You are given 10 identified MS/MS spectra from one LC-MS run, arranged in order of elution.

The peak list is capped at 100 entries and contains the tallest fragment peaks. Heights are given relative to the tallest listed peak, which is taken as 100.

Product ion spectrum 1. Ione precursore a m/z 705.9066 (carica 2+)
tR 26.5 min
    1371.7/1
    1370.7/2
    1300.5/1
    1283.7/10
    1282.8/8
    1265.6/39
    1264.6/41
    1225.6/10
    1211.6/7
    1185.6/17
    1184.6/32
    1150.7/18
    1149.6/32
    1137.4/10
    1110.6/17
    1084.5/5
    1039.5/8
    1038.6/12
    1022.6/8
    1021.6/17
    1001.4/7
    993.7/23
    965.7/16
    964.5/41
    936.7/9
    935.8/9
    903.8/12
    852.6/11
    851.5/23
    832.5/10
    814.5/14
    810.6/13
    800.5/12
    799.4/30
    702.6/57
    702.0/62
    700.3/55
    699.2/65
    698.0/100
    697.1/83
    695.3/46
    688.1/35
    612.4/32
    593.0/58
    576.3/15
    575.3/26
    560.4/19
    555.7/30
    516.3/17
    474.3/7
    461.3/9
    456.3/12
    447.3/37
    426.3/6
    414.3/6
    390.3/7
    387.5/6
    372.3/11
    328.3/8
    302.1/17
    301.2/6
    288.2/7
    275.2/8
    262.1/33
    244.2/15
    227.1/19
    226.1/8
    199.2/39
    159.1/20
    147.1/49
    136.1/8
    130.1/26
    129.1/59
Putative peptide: ILTQRPAALGQDK
Confidence in the match: 0.99
Runners-up: none
Modified residues: none | Monoisotopic mass: 1409.7991 Da | Cleavages seen: 9 of 12 | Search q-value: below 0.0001 | Neutral mass: 1409.799 Da
Assigned peaks: 147.1 is y1+; 262.1 is y2+; 390.3 is y3+; 447.3 is y4+; 560.4 is y5+; 799.4 is y8+; 1184.6 is y11+; 593.0 is y11++; 227.1 is b2+; 328.3 is b3+; 456.3 is b4+; 612.4 is b5+; 851.5 is b8+; 426.3 is b8++; 964.5 is b9+; 1021.6 is b10+; 1149.6 is b11+; 575.3 is b11++; 1264.6 is b12+; 129.1 is y1-H2O+; 244.2 is y2-H2O+; 372.3 is y3-H2O+; 199.2 is a2+; 993.7 is a10+; 697.1 is prec-H2O++; 800.5 is y8+ M+1; 852.6 is b8+ M+1; 965.7 is b9+ M+1; 1022.6 is b10+ M+1; 1150.7 is b11+ M+1; 1185.6 is y11+ M+1; 1265.6 is b12+ M+1

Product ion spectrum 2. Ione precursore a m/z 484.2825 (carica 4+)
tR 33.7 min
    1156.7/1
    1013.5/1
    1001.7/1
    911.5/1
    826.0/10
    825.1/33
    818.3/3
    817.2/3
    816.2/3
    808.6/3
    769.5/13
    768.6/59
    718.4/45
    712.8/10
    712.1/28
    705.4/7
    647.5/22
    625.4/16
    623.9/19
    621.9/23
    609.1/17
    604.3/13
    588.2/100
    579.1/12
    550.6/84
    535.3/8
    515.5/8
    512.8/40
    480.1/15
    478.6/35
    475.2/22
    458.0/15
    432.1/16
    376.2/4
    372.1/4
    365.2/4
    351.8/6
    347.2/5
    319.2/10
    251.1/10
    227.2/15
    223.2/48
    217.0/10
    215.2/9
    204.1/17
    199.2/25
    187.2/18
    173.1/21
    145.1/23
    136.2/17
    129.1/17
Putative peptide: ATLLLEHVERKETPGLK
Confidence in the match: 0.98
Runners-up: none
Modified residues: none | Monoisotopic mass: 1933.0997 Da | Cleavages seen: 8 of 16 | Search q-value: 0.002 | Organism: Mus musculus | Neutral mass: 1933.101 Da
Assigned peaks: 515.5 is y5+; 1156.7 is y10+; 579.1 is y10++; 647.5 is y11++; 432.1 is y11+++; 712.1 is y12++; 475.2 is y12+++; 768.6 is y13++; 512.8 is y13+++; 825.1 is y14++; 550.6 is y14+++; 588.2 is y15+++; 621.9 is y16+++; 173.1 is b2+; 129.1 is y1-H2O+; 816.2 is y14-H2O++; 145.1 is a2+; 480.1 is prec-H2O++++

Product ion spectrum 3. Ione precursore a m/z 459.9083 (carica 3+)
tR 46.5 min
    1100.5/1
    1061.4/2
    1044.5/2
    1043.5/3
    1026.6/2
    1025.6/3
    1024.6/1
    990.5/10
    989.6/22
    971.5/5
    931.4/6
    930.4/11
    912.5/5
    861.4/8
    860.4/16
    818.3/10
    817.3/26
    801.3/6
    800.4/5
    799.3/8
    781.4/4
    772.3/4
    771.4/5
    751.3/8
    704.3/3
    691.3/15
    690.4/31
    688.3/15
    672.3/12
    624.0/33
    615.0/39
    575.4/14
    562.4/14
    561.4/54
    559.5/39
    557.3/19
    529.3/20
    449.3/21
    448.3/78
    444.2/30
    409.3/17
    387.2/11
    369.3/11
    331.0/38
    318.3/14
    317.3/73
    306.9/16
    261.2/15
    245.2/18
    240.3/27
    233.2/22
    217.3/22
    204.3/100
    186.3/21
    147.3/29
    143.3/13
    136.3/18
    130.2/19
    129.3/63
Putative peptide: MEKEGLEIMIGK
Confidence in the match: 0.99
Runners-up: none
Modified residues: none | Monoisotopic mass: 1376.7044 Da | Cleavages seen: 11 of 11 | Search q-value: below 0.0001 | Organism: Mus musculus | Neutral mass: 1376.703 Da
Assigned peaks: 147.3 is y1+; 204.3 is y2+; 317.3 is y3+; 448.3 is y4+; 561.4 is y5+; 690.4 is y6+; 860.4 is y8+; 989.6 is y9+; 559.5 is y10++; 624.0 is y11++; 261.2 is b2+; 575.4 is b5+; 688.3 is b6+; 817.3 is b7+; 409.3 is b7++; 930.4 is b8+; 1061.4 is b9+; 129.3 is y1-H2O+; 971.5 is y9-H2O+; 615.0 is y11-H2O++; 557.3 is b5-H2O+; 799.3 is b7-H2O+; 912.5 is b8-H2O+; 1043.5 is b9-H2O+; 233.2 is a2+; 186.3 is y2-H2O+ or b3-H2O++; 449.3 is y4+ M+1; 562.4 is y5+ M+1; 691.3 is y6+ M+1; 818.3 is b7+ M+1; 861.4 is y8+ M+1; 931.4 is b8+ M+1; 990.5 is y9+ M+1

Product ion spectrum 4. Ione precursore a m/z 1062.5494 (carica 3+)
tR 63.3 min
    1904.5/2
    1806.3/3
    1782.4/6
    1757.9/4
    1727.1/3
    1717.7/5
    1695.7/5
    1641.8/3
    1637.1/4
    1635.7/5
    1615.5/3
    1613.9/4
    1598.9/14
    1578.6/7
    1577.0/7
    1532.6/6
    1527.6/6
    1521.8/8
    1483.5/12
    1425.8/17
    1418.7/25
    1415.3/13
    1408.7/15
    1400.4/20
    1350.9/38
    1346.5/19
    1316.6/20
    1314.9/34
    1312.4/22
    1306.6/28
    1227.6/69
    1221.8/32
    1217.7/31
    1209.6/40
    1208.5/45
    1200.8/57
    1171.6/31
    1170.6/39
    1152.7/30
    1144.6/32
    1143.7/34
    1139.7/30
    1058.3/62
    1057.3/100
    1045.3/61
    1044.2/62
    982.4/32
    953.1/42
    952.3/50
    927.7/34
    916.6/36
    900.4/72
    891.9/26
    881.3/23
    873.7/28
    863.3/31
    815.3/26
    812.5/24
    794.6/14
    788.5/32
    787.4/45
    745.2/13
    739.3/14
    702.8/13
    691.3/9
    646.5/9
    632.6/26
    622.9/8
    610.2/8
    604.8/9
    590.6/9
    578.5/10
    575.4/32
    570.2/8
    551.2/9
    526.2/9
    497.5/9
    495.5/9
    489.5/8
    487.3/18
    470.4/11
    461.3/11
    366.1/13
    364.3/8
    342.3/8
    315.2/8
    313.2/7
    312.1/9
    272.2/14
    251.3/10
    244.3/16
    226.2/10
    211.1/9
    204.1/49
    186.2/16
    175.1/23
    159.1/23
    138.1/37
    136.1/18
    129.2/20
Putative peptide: KDSGVASTEDSSSSHITAAALAAKIPDSIISR
Confidence in the match: 0.90
Runners-up: none
Modified residues: none | Monoisotopic mass: 3184.6212 Da | Cleavages seen: 11 of 31 | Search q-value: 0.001 | Organism: Mus musculus | Neutral mass: 3184.626 Da
Assigned peaks: 175.1 is y1+; 575.4 is y5+; 787.4 is y7+; 900.4 is y8+; 1170.6 is y11+; 1425.8 is y14+; 1314.9 is y26++; 487.3 is b5+; 881.3 is b18++; 916.6 is b19++; 952.3 is b20++; 1044.2 is b22++; 1143.7 is b24++; 1408.7 is y14-NH3+; 226.2 is b2-H2O+; 244.3 is b5++ or b2+; 1171.6 is y11+ M+1

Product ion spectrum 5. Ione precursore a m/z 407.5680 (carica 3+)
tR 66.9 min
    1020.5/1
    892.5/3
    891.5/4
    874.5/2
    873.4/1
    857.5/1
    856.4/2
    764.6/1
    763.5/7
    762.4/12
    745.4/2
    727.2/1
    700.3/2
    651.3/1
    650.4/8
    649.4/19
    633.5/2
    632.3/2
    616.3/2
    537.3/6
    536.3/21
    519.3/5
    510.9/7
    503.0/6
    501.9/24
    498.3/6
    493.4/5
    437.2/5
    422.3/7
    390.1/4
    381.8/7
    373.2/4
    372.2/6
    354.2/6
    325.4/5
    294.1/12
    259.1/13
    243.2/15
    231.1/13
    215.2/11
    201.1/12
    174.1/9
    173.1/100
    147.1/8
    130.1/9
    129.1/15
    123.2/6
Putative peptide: SLEELLNKFK
Confidence in the match: 0.99
Runners-up: none
Modified residues: none | Monoisotopic mass: 1219.6812 Da | Cleavages seen: 8 of 9 | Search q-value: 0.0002 | Organism: Mus musculus | Neutral mass: 1219.682 Da
Assigned peaks: 147.1 is y1+; 294.1 is y2+; 422.3 is y3+; 536.3 is y4+; 649.4 is y5+; 325.4 is y5++; 762.4 is y6+; 381.8 is y6++; 891.5 is y7+; 1020.5 is y8+; 510.9 is y8++; 201.1 is b2+; 129.1 is y1-H2O+; 519.3 is y4-NH3+; 632.3 is y5-NH3+; 745.4 is y6-NH3+; 874.5 is y7-NH3+; 437.2 is y7-H2O++; 501.9 is y8-H2O++; 173.1 is a2+; 537.3 is y4+ M+1; 650.4 is y5+ M+1; 763.5 is y6+ M+1; 892.5 is y7+ M+1

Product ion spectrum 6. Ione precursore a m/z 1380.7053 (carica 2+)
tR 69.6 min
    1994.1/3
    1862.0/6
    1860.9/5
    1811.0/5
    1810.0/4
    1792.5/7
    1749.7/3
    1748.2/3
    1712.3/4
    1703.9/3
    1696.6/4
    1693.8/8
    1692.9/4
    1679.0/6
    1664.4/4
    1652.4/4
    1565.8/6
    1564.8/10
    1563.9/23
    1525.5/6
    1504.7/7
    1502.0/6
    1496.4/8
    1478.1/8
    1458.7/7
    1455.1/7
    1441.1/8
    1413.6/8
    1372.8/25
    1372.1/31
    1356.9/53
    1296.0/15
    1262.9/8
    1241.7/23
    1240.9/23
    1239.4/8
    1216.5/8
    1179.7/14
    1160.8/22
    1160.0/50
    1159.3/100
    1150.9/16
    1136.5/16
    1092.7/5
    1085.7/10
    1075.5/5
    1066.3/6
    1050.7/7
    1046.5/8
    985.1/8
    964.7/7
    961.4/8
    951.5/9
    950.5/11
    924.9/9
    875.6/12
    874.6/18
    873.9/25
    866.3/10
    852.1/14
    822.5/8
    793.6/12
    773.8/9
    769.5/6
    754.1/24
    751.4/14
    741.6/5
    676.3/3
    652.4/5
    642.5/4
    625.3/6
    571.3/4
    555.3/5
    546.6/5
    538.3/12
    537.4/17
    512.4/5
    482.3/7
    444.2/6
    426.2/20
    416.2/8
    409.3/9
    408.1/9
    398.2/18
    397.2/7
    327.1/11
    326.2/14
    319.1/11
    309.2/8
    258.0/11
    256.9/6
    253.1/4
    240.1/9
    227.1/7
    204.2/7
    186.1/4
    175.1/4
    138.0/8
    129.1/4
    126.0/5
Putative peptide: GLSSVPEVAEVEPTTKADQGLDFAATK
Confidence in the match: 0.99
Runners-up: none
Modified residues: none | Monoisotopic mass: 2759.3865 Da | Cleavages seen: 10 of 26 | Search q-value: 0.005 | Organism: Mus musculus | Neutral mass: 2759.396 Da
Assigned peaks: 319.1 is y3+; 537.4 is y5+; 950.5 is y9+; 1136.5 is y11+; 1563.9 is y15+; 1692.9 is y16+; 1159.3 is y22++; 1296.0 is y25++; 258.0 is b3+; 444.2 is b5+; 769.5 is b8+; 129.1 is y1-H2O+; 240.1 is b3-H2O+; 426.2 is b5-H2O+; 751.4 is b8-H2O+; 1050.7 is b11-H2O+; 1179.7 is b12-H2O+; 1679.0 is b17-NH3+; 416.2 is a5+; 642.5 is a7+; 741.6 is a8+; 1372.1 is prec-H2O++; 1564.8 is y15+ M+1

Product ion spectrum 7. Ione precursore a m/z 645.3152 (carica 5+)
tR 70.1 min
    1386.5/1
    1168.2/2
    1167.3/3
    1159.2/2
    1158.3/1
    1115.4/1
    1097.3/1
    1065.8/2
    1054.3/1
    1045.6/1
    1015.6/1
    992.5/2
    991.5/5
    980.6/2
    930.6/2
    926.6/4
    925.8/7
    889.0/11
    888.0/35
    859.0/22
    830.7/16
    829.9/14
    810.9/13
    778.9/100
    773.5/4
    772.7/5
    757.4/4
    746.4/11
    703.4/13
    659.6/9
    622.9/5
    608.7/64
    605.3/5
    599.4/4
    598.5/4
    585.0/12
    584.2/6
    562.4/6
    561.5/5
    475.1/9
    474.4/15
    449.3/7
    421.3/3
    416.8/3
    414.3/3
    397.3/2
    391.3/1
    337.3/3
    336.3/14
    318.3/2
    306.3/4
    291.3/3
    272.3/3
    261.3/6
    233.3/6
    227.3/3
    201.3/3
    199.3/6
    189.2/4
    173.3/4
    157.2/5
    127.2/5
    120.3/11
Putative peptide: GMFLISSGPPEMYEVHAASRDDRTTWIR
Confidence in the match: 0.99
Runners-up: none
Modified residues: none | Monoisotopic mass: 3221.5386 Da | Cleavages seen: 13 of 27 | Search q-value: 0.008 | Organism: Mus musculus | Neutral mass: 3221.540 Da
Assigned peaks: 474.4 is y3+; 416.8 is y6++; 605.3 is y15+++; 659.6 is y16+++; 703.4 is y17+++; 746.4 is y18+++; 1167.3 is y19++; 829.9 is y21+++; 859.0 is y22+++; 888.0 is y23+++; 925.8 is y24+++; 189.2 is b2+; 336.3 is b3+; 449.3 is b4+; 562.4 is b5+; 157.2 is y1-H2O+; 421.3 is a4+; 810.9 is y20+++ or b15-H2O++; 120.3 is immonium F

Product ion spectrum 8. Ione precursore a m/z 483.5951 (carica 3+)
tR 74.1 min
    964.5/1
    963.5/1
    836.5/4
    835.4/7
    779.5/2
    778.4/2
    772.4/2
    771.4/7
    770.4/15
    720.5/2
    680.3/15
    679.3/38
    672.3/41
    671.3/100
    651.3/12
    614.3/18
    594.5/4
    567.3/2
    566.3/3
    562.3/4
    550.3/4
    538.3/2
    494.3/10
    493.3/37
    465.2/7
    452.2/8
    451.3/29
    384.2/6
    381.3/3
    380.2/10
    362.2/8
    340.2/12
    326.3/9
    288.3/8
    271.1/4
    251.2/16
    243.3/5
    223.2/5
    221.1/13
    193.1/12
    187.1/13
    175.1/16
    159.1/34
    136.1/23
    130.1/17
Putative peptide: HLELWVGYYIR
Confidence in the match: 0.99
Runners-up: none
Modified residues: none | Monoisotopic mass: 1447.7612 Da | Cleavages seen: 9 of 10 | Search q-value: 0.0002 | Neutral mass: 1447.763 Da
Assigned peaks: 175.1 is y1+; 288.3 is y2+; 451.3 is y3+; 614.3 is y4+; 671.3 is y5+; 770.4 is y6+; 251.2 is b2+; 380.2 is b3+; 493.3 is b4+; 679.3 is b5+; 340.2 is b5++; 778.4 is b6+; 835.4 is b7+; 271.1 is y2-NH3+; 362.2 is b3-H2O+; 223.2 is a2+; 651.3 is a5+; 136.1 is immonium Y; 159.1 is immonium W; 381.3 is b3+ M+1; 452.2 is y3+ M+1; 494.3 is b4+ M+1; 672.3 is y5+ M+1; 680.3 is b5+ M+1; 771.4 is y6+ M+1; 836.5 is b7+ M+1

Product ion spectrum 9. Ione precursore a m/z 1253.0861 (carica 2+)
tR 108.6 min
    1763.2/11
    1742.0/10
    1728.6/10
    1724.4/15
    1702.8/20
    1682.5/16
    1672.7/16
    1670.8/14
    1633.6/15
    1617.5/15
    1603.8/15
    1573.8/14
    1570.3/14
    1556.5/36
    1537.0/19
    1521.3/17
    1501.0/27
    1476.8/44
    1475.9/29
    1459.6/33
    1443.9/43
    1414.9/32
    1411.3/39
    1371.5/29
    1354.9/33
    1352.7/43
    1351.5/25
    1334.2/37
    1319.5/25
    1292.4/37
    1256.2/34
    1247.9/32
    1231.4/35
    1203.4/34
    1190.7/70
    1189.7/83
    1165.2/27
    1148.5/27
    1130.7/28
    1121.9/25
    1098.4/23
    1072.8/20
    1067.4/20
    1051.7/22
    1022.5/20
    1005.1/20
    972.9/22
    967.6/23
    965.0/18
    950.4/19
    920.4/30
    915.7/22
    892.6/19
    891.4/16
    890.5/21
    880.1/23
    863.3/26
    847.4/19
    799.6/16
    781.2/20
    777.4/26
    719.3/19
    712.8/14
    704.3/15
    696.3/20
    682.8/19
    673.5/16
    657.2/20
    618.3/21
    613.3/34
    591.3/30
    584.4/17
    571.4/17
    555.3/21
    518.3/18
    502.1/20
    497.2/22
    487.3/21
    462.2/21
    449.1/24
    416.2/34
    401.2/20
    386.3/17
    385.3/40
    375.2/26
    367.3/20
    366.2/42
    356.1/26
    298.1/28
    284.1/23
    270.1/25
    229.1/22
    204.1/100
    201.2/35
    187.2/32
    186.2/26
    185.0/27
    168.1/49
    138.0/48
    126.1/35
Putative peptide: SVSLTCMINGFYPSDISVEWEK
Confidence in the match: 0.90
Runners-up: none
Modified residues: none | Monoisotopic mass: 2504.1603 Da | Cleavages seen: 9 of 21 | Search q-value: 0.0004 | Neutral mass: 2504.158 Da
Assigned peaks: 462.2 is y3+; 777.4 is y6+; 890.5 is y7+; 1189.7 is y10+; 1352.7 is y11+; 1556.5 is y13+; 1670.8 is y14+; 892.6 is y15++; 187.2 is b2+; 704.3 is b7-H2O+; 591.3 is y4+ or b6+; 1190.7 is y10+ M+1

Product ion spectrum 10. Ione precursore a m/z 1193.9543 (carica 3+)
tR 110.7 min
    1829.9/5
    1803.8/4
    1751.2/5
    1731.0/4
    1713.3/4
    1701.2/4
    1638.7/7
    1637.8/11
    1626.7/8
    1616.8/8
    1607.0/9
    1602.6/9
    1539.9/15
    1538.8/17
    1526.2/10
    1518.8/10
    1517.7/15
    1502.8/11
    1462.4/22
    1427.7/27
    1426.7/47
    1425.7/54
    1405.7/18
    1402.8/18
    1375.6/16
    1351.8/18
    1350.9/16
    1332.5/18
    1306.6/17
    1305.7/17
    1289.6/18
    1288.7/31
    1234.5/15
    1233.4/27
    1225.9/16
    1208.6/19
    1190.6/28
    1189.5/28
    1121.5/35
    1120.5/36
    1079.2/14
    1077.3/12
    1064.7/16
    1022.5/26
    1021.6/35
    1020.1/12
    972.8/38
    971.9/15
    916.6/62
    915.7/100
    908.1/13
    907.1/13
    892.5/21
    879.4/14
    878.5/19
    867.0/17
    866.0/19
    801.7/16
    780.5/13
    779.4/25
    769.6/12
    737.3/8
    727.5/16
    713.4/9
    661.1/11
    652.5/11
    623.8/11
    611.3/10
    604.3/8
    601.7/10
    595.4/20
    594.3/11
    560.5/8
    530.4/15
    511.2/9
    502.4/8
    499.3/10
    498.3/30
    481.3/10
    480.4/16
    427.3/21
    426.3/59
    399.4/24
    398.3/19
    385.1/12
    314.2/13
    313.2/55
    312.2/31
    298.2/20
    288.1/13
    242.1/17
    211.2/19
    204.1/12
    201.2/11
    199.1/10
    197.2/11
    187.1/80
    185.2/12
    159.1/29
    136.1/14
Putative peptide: LQALPAGQVFNSSTGMQVLVIPSQDDHVLEVSVT
Confidence in the match: 0.90
Runners-up: none
Modified residues: none | Monoisotopic mass: 3578.8290 Da | Cleavages seen: 11 of 33 | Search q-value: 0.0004 | Organism: Mus musculus | Neutral mass: 3578.841 Da
Assigned peaks: 1425.7 is y13+; 713.4 is y13++; 1538.8 is y14+; 1637.8 is y15+; 1751.2 is y16+; 1351.8 is y25++; 242.1 is b2+; 313.2 is b3+; 426.3 is b4+; 594.3 is b6+; 779.4 is b8+; 878.5 is b9+; 866.0 is b17++; 1829.9 is b18+; 915.7 is b18++; 1021.6 is b20++; 201.2 is y2-H2O+; 288.1 is y3-H2O+; 1208.6 is b12-H2O+; 398.3 is a4+; 427.3 is b4+ M+1; 780.5 is b8+ M+1; 1426.7 is y13+ M+1; 1539.9 is y14+ M+1; 1638.7 is y15+ M+1

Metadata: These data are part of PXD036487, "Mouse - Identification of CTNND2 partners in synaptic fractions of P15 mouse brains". Sample origin: Mus musculus. The study seeks binding partners of the synaptic protein CTNND2 (delta-catenin) in developing synapses. Synaptic membrane fractions from postnatal day 15 mouse brains were immunoprecipitated with an anti-CTNND2 antibody or control rabbit IgG, and the bound proteins were identified by LC-MS/MS. Conditions of this sample: strain: Swiss; material: brain synaptic membrane fraction; time: postnatal day 15. Proteolysis: trypsin. Note that the data were acquired on Orbitrap Fusion with HCD fragmentation. Fragments were measured at unit resolution, so match them within 0.5 m/z.